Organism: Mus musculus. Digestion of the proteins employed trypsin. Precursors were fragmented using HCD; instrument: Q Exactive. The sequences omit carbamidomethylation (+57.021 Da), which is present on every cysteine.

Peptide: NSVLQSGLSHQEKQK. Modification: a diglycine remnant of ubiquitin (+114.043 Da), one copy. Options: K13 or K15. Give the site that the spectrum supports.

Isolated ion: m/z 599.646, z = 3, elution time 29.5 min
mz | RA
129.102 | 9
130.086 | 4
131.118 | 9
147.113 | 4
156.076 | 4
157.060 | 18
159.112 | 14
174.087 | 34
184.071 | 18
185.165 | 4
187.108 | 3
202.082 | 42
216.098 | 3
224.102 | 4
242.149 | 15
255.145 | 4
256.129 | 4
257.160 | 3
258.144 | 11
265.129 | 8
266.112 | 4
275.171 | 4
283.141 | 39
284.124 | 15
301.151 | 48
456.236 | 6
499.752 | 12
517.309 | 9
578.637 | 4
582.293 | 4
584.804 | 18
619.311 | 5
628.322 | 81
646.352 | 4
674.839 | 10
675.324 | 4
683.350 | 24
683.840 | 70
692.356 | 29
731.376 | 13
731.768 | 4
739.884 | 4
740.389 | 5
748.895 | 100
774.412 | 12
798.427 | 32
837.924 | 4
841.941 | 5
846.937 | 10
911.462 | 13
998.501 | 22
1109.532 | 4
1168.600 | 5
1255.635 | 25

The ions y_1 at 147.113 and y_2 at 275.171 fit K13 and not K15. Assigned site K13: NSVLQSGLSHQEK(+114.04)QK.

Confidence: 0.99
Identified fragments:
y_1-18 129.102
y_1-17 130.086
y_1 147.113
SV-28 internal 159.112
a_2 174.087
b_2-18 184.071
SV internal 187.108
b_2 202.082
QS internal 216.098
LQ internal 242.149
y_2-18 257.160
y_2-17 258.144
y_2 275.171
b_3-18 283.141
b_3-17 284.124
b_3 301.151
y_6^2 456.236
y_7^2 499.752
y_3 517.309
y_9^2 584.804
y_10-18^2 619.311
y_10^2 628.322
y_4 646.352
y_11-18^2 683.350
y_11-17^2 683.840
y_11^2 692.356
y_12-18^2 739.884
y_12-17^2 740.389
y_12^2 748.895
y_5 774.412
y_13^2 798.427
y_14^2 841.941
y_6 911.462
y_7 998.501
y_9 1168.600
y_10 1255.635